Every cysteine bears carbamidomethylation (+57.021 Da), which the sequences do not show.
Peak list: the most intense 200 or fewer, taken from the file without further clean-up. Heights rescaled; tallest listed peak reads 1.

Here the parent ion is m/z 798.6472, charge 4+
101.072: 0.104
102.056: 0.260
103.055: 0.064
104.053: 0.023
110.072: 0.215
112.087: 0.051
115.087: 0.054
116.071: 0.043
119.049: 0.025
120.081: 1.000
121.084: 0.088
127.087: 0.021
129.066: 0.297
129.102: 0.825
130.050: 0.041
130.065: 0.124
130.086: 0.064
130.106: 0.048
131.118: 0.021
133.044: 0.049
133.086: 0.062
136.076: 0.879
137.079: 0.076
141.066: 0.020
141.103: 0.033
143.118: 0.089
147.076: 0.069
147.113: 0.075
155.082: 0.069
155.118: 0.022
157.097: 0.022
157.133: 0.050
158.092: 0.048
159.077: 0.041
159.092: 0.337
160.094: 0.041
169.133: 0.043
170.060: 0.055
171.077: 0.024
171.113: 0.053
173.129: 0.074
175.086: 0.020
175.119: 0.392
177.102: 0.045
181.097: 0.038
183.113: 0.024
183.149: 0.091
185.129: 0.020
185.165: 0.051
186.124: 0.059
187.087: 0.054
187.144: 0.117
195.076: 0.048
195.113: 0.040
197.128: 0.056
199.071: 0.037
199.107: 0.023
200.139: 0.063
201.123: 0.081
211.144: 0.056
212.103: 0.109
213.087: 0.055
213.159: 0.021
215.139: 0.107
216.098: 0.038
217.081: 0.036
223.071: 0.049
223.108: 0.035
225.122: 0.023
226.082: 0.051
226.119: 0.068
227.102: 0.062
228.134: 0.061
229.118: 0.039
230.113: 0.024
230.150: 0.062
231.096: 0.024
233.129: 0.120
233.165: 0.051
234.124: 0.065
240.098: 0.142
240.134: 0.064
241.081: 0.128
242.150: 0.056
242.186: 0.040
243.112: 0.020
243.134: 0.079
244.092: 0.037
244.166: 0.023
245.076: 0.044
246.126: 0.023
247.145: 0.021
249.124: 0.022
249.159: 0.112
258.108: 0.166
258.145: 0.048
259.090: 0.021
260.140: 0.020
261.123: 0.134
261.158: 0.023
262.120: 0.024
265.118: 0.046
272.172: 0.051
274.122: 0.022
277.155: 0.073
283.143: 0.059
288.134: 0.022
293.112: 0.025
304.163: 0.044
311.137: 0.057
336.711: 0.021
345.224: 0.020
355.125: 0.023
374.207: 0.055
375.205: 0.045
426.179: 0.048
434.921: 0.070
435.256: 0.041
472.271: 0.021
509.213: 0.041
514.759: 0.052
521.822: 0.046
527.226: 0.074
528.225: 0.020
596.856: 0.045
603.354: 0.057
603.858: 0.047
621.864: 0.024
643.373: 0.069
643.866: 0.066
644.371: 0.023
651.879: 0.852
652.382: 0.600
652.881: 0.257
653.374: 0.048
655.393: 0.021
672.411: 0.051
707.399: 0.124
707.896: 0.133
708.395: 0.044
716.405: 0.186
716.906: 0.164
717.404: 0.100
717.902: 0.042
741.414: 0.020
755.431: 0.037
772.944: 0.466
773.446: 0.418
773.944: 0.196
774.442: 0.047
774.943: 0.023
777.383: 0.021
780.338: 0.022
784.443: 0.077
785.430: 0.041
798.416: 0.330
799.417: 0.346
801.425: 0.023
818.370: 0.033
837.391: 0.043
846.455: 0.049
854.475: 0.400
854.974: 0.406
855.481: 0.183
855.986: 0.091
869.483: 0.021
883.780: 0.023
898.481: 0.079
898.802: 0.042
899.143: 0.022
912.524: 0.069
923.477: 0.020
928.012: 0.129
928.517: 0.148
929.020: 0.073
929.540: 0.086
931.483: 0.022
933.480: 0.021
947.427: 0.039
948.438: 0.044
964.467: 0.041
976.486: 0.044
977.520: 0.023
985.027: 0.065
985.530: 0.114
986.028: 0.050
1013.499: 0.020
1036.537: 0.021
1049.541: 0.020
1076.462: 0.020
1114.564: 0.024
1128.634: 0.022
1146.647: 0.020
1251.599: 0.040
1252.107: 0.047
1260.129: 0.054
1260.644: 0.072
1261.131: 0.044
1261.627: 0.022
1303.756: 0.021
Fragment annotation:
175.119  y1 +R
304.163  y2 +E
672.411  y5 +VIR
336.711  y5++
929.540  y7 +KE
521.822  y8++ +L
603.354  y9++ +Y
651.879  y10++ +P
434.921  y10+++
716.405  y11++ +E
772.944  y12++ +L
854.475  y13++ +Y
928.012  y14++ +F
985.027  y15++ +N
1049.541  y16++ +E
1260.129  y19++ +YEE
258.108  b2 +EQ
158.092  y1-NH3
655.393  y5-NH3
912.524  y7-NH3
643.373  y10-NH3++
707.399  y11-H2O++
707.896  y11-NH3++
240.098  b2-H2O
241.081  b2-NH3
426.179  b3-H2O
527.226  b4-H2O
947.427  b7-H2O
1076.462  b8-H2O
102.056  a1
230.113  a2
185.165  VI-CO internal
199.107  EP-CO internal
201.123  EV-CO internal
213.159  VI internal
215.139  LE-CO internal
216.098  EN-CO internal
225.122  LE-H2O internal
226.082  EN-H2O internal
227.102  EP internal
229.118  EV internal
230.150  TK internal
231.096  EE-CO internal
233.129  PY-CO internal
234.124  NF-CO internal
240.134  KE-H2O internal
242.186  LK internal
243.134  LE internal
244.092  EN internal
249.159  YL-CO internal
258.145  KE internal
259.090  EE internal
260.140  WT-CO internal
261.123  PY internal
262.120  NF internal
265.118  YE-CO internal
277.155  YL internal
283.143  FY-CO internal
288.134  WT internal
293.112  YE internal
311.137  FY internal
374.207  PYL internal
101.072  Imm-Q
112.087  Imm-R-NH3
120.081  Imm-F
136.076  Imm-Y
159.092  Imm-W
121.084  Imm-F M+1
137.079  Imm-Y M+1
160.094  Imm-W M+1
435.256  y10+++ M+1
528.225  b4-H2O M+1
603.858  y9++ M+1
652.382  y10++ M+1
652.881  y10++ M+2
708.395  y11-NH3++ M+1
716.906  y11++ M+1
717.404  y11++ M+2
717.902  y11++ M+3
773.446  y12++ M+1
773.944  y12++ M+2
774.442  y12++ M+3
854.974  y13++ M+1
855.481  y13++ M+2
855.986  y13++ M+3
928.517  y14++ M+1
929.020  y14++ M+2
948.438  b7-H2O M+1
985.530  y15++ M+1
986.028  y15++ M+2
Peptide call: EQWTKYEEENFYLEPYLKEVIRER, probability 0.99
Chemical formula: C147H215N35O45
Calculated monoisotopic mass: 3190.5611 Da
Mass error: -0.4 ppm
Backbone bonds with an ion: 15 of 23
Source protein: Cytochrome b-c1 complex subunit 7 (UQCRB, P14927)
Precursor neutral mass: 3190.560 Da
Residues whose order the peaks leave open: E1-Q2, W3-K5, Y6-E8, K18-E19, V20-R22

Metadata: The analysed material came from Homo sapiens. Experimental condition: material: peripheral blood mononuclear cells; treatment: untreated control; extract: nuclear proteins; method: Q Exactive LC-MS/MS. Peptides were produced with trypsin as the protease. For these spectra the fragmentation method was HCD.